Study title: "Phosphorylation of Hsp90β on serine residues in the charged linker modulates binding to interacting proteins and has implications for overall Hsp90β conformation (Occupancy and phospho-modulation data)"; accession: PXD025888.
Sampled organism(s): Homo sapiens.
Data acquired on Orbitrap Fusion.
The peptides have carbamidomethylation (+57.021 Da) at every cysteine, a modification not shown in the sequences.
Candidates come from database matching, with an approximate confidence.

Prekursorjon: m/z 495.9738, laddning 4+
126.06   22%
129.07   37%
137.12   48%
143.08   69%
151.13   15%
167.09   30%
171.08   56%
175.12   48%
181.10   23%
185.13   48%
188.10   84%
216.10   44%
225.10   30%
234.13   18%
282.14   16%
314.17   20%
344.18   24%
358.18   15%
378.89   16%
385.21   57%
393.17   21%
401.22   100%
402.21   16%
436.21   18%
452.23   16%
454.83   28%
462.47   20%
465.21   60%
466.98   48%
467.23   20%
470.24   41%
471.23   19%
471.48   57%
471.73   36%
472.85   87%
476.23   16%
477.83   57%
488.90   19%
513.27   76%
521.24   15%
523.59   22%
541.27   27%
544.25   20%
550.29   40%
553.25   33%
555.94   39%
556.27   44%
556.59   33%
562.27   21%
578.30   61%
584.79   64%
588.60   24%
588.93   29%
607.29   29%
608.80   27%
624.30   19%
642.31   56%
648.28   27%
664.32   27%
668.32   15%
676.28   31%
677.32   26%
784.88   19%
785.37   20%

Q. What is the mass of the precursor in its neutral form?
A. The neutral mass is 1979.866 Da, from (m/z − 1.00728) × 4.

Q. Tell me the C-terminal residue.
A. Arginine (R)

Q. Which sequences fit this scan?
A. R(+10)DS(ph)NLHSSTDK(+8)EQAER(+10)
Estimated confidence: very strong, 99%

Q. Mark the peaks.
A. y1 185.13; b2 282.14; y2 314.17; b6-H3PO4 2+ 358.18; y3 385.21; internal NLHS 452.23; b4-H3PO4 465.21; precursor-H3PO4 4+ 471.48; precursor-H3PO4 4+ iso1 471.73; y4 513.27; y9 2+ 541.27; b10-H3PO4 2+ 553.25; b5-H3PO4 578.30; y10 2+ 584.79; y5-H2O 624.30; y5 642.31; a5 648.28; b5 676.28; b14-H3PO4 2+ 785.37

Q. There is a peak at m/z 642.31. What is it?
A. Assignment for m/z 642.31: y5, i.e. the last 5 residues (EQAER), charge 1+.

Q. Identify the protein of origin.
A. MAP7 domain-containing protein 3 (MAP7D3, Q8IWC1), residues 227 to 242.

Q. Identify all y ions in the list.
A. y1, y2, y3, y4, y5, y9 and y10.

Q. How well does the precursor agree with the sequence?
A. The mass error is -1.6 ppm, as the calculated m/z is 495.9746.